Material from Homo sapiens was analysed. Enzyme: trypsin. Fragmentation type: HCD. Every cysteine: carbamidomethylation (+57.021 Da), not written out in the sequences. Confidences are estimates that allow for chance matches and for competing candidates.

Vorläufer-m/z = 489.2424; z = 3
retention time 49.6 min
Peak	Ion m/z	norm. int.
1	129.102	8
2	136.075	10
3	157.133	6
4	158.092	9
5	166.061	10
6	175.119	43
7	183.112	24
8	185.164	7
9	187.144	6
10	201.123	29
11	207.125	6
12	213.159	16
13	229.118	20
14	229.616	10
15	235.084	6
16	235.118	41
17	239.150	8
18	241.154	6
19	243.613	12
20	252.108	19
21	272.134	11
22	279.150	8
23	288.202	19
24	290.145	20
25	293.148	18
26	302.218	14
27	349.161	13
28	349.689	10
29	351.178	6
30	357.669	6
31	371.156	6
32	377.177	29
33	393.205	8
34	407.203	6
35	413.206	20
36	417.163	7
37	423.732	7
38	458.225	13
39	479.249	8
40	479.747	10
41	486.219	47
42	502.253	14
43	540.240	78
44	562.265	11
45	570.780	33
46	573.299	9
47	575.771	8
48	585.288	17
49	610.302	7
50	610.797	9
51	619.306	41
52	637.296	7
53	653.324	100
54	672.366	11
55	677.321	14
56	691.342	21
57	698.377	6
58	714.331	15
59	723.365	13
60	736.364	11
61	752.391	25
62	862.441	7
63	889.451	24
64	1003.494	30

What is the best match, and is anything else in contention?
#1 LDPHNHVLYSN[Deamidated]R | 0.99

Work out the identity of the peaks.
imm Y at 136.08 | y1-NH3 at 158.09 | y1 at 175.12 | internal-VL-CO at 185.16 | a2 at 201.12 | internal-PH-CO at 207.13 | internal-VL at 213.16 | b2 at 229.12 | internal-PH at 235.12 | internal-HN at 252.11 | y2-H2O at 272.13 | y2 at 290.15 | internal-PHN at 349.16 | internal-NHV at 351.18 | b6²⁺ at 357.67 | y3 at 377.18 | b7²⁺ at 407.20 | y10³⁺ at 413.21 | internal-PHNH at 486.22 | y8²⁺ at 502.25 | y4 at 540.24 | y9-NH3²⁺ at 562.27 | y9²⁺ at 570.78 | internal-PHNHV at 585.29 | y10-H2O²⁺ at 610.30 | y10-NH3²⁺ at 610.80 | y10²⁺ at 619.31 | b11-H2O²⁺ at 637.30 | y5 at 653.32 | b6 at 714.33 | y6 at 752.39 | y7 at 889.45 | y8 at 1003.49